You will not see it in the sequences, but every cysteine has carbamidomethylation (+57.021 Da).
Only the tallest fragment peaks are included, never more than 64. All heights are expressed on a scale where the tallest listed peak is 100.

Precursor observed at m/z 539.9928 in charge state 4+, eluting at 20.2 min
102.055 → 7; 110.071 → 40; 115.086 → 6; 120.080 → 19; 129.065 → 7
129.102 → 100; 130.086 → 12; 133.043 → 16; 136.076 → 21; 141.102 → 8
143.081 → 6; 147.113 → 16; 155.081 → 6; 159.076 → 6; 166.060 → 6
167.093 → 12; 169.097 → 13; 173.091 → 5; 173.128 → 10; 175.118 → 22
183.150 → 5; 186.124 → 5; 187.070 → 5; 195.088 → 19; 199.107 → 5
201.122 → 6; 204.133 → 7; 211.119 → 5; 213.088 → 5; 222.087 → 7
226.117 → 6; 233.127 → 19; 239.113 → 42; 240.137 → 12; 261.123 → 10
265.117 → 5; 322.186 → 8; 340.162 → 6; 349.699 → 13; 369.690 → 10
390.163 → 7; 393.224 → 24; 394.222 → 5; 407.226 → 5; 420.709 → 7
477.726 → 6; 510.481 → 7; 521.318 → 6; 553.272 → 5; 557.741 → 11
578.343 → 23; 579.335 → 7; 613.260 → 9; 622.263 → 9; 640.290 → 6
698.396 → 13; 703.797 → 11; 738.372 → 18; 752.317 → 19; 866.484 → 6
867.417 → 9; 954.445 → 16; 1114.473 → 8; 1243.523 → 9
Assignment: THTGEKPYECSECGKAFR
Conf.: almost certain, 99%
Chemical formula: C90H137N27O31S2; Error: +0.3 ppm
Annotation:
102.06	E immonium
110.07	H immonium
120.08	F immonium
133.04	C(cam) immonium
136.08	Y immonium
159.08	int(TG)
175.12	y1
186.12	int(GK)
187.07	int(GE)
211.12	a2
233.13	int(PY-28)
239.11	b2
261.12	int(PY)
322.19	y2
340.16	b3
369.69	y6(2+)
390.16	int(PYE)
393.22	y3
477.73	y8(2+)
521.32	y4
557.74	y9(2+)
578.34	y5
613.26	y10-18(2+)
622.26	y10(2+)
640.29	y16(3+)
703.80	y11(2+)
738.37	y6
752.32	y12(2+)
867.42	y7
954.45	y8
1114.47	y9
1243.52	y10

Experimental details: Experimental condition: run type: standard. Fragmentation type: HCD. Sample: chemically synthesised peptides.